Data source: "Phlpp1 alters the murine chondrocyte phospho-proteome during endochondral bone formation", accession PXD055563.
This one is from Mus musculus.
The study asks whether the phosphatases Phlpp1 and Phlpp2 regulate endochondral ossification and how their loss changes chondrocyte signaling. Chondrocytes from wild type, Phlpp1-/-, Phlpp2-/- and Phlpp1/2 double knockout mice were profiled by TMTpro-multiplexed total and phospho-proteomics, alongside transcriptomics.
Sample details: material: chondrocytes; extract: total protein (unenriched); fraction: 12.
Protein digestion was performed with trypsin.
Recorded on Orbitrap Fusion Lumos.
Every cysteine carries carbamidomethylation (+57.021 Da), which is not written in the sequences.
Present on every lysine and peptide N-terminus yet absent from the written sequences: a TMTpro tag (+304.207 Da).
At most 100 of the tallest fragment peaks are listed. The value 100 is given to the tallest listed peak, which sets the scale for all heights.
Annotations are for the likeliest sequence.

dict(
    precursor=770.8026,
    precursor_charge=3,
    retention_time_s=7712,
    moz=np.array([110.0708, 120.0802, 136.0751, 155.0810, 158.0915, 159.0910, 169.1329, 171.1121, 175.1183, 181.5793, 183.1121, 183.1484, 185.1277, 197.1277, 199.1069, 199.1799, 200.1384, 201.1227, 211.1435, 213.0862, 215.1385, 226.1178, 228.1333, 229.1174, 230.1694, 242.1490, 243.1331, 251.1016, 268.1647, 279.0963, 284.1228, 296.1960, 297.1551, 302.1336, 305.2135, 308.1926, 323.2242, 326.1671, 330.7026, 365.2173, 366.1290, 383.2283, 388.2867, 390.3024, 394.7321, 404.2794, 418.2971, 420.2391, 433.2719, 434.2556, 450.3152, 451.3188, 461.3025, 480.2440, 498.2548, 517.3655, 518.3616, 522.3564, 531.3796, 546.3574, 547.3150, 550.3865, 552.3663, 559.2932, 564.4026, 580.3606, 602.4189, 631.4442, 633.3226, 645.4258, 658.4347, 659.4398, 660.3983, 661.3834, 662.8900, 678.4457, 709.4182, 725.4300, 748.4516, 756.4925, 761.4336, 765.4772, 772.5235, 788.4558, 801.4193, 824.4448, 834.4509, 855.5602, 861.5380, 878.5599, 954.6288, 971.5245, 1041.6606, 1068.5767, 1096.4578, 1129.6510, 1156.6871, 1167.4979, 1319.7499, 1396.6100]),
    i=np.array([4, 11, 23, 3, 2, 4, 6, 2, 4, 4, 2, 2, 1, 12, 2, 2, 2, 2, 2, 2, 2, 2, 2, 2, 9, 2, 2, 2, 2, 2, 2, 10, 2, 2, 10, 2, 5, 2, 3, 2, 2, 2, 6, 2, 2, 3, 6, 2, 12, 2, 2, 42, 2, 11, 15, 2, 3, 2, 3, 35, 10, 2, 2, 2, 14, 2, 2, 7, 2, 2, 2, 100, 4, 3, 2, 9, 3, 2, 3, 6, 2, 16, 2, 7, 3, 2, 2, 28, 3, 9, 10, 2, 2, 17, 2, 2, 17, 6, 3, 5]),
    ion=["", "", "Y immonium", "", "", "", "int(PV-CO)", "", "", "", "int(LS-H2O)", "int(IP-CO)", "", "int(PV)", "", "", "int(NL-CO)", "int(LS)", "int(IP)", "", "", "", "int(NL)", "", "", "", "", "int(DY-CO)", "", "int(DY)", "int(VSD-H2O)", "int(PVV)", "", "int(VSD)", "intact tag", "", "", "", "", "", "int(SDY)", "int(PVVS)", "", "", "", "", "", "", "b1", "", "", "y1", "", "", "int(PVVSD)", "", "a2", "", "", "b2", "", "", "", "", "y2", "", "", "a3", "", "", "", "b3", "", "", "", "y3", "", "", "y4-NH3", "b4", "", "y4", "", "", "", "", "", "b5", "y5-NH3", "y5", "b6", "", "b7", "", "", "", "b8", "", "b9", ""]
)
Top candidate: QLIPVVSDYLLSNLK (0.99)
Mods: only the fixed ones
Molecular formula: C95[13C]14H182N20[15N]4O29
Theoretical neutral mass: 2309.3856 Da
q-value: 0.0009
Taxon: Mus musculus
Residues the ladder does not order: none